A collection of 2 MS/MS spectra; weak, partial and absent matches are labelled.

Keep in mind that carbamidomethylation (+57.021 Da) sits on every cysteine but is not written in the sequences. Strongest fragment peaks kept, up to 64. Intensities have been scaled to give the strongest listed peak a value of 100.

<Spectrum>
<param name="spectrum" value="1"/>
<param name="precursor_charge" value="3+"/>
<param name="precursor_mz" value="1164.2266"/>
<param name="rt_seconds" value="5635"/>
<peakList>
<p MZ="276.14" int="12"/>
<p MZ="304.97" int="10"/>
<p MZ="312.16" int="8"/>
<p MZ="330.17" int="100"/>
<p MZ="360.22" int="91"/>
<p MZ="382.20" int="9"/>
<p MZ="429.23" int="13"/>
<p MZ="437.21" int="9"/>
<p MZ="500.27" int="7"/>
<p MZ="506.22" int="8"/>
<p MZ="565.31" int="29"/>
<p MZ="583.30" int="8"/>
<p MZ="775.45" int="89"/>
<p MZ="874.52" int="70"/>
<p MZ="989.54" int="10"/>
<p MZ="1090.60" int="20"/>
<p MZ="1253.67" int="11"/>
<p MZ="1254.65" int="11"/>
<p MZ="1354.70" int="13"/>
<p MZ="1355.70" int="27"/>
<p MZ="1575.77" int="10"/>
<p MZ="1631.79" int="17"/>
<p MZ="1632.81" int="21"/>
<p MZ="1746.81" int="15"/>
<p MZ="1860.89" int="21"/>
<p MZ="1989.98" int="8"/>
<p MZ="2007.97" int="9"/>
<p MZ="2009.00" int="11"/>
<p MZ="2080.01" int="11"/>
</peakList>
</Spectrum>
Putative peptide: SELVATFQELMYAFNN[Deamidated]GGYTYTDVPIKFDR [0.70]; else SELVATFQELMYAFNNGGYTYTDVPIKFDR as its M+1 isotope [0.05]
A deamidated peptide is hard to tell from a heavier isotope of the unmodified one.
Fragment annotation under the best match: 330.17 is b3+, 775.45 is y6+, 874.52 is y7+, 565.31 is y4+, 1632.81 is y14+ 13C, 1860.89 is y16+, 1090.60 is y9+, 1631.79 is y14+, 1746.81 is y15+, 429.23 is b4+, 1354.70 is y11+, 276.14 is int(FQ), 1253.67 is y10+, 989.54 is y8+, 437.21 is y3+, 2007.97 is y17+, 583.30 is b6-H2O+, 506.22 is int(TFQE), 312.16 is b3-H2O+, 500.27 is b5+

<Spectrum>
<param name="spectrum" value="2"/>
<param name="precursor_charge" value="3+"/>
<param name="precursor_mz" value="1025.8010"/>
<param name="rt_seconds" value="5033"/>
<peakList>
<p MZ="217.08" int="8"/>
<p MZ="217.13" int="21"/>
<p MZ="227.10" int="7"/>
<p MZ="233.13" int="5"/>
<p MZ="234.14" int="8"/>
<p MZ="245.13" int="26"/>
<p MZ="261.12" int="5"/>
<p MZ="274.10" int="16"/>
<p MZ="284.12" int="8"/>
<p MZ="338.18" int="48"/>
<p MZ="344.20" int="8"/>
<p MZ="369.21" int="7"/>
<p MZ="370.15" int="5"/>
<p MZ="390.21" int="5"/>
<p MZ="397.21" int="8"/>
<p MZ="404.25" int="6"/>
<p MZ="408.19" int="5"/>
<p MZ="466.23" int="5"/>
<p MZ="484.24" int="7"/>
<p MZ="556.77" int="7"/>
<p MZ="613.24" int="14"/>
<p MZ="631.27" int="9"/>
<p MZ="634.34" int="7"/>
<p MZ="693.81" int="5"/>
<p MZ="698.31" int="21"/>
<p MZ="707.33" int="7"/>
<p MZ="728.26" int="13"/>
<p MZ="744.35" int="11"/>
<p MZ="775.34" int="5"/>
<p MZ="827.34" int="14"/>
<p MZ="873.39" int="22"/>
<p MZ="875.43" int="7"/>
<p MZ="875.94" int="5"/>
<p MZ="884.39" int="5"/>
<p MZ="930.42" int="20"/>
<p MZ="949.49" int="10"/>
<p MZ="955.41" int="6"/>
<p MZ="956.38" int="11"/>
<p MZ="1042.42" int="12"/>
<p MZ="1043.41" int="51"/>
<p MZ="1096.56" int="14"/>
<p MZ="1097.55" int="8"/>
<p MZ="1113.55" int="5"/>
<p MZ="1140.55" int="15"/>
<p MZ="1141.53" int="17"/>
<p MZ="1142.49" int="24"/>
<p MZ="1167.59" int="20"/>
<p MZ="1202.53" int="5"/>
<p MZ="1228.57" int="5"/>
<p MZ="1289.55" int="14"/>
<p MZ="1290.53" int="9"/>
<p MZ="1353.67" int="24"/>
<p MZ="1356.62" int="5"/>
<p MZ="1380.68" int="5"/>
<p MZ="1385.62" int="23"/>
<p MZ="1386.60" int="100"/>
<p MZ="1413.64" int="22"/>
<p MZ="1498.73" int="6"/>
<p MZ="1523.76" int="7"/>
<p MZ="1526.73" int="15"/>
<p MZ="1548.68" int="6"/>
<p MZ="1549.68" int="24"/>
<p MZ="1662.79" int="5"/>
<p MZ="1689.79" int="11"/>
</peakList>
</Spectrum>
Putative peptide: TMHGGFLEGPISEGIYPFVSEVN[Deamidated]CDYR [0.99]
Elemental formula: C137H199N33O44S2 | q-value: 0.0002 | Protein match: Vitellogenin domain-containing protein (DPMN_192633, A0A9D4BFA6)
Fragment annotation: 1386.60 is y11+, 1043.41 is y8+, 338.18 is y2+, 245.13 is int(PF), 1549.68 is y12+, 1142.49 is y9+, 873.39 is b8+, 1413.64 is b14+, 217.13 is int(PF-CO), 930.42 is b9+, 274.10 is int(SEG), 1526.73 is b15+, 1140.55 is b11+, 827.34 is y6+, 1289.55 is y10+, 613.24 is y4+, 728.26 is y5+, 956.38 is y7+, 1689.79 is b16+, 744.35 is b7+, 631.27 is b6+, 284.12 is int(EGP), 344.20 is int(PFV), 397.21 is int(LEGP), 217.08 is int(SE), 484.24 is int(PISEG), 707.33 is b14++, 693.81 is y11++, 233.13 is int(YP-CO), 261.12 is int(YP), 408.19 is int(YPF), 775.34 is y12++, 1356.62 is b13+, 370.15 is b3+

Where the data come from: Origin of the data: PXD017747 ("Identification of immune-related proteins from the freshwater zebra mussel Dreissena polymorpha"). The sample comes from Dreissena polymorpha. Digestion: trypsin. Instrument: Q Exactive HF.